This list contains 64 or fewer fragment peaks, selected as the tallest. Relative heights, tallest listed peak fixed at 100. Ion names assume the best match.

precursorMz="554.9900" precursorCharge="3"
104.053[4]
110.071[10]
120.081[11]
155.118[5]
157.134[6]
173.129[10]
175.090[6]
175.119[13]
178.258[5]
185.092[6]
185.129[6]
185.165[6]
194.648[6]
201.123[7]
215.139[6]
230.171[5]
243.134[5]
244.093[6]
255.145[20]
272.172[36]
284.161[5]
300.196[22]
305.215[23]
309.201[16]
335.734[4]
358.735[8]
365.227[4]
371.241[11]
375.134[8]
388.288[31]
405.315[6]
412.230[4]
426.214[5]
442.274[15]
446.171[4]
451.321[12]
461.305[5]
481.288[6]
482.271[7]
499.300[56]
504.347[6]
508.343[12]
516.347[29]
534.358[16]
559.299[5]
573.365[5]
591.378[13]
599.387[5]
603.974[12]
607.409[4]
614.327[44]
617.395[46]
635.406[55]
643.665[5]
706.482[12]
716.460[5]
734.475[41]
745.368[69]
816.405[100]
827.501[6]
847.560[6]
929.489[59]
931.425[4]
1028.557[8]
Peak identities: 175.119 (y(1)), 272.172 (y(2)), 371.241 (y(3)), 499.300 (y(4)), 614.327 (y(5)), 745.368 (y(6)), 816.405 (y(7)), 929.489 (y(8)), 1028.557 (y(9)), 534.358 (b(2)), 635.406 (b(3)), 734.475 (b(4)), 847.560 (b(5)), 255.145 (y(2)-17), 481.288 (y(4)-18), 482.271 (y(4)-17), 516.347 (b(2)-18), 617.395 (b(3)-18), 309.201 (b(3)-18(2+)), 716.460 (b(4)-18), 358.735 (b(4)-18(2+)), 405.315 (a(1)), 607.409 (a(3)), 706.482 (a(4)), 157.134 (internal LA-28), 173.129 (internal TV-28), 185.129 (internal LA), 201.123 (internal TV), 244.093 (internal DQ), 375.134 (internal MDQ), 446.171 (internal AMDQ), 104.053 (immonium M), 305.215 (whole tag)
Top hit: K[TMTpro]TTVLAMDQVPR (confidence 98%)
Chemical formula: C66[13C]7H128N18[15N]2O21S; Intensity explained: 75%; Bonds covered: 10 of 11; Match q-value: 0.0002

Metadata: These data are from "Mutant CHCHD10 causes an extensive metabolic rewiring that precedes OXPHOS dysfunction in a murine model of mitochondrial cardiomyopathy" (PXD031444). The material is from Mus musculus. Sample conditions: material: heart. The proteins underwent trypsin digestion. Acquired on Orbitrap Fusion Lumos with HCD.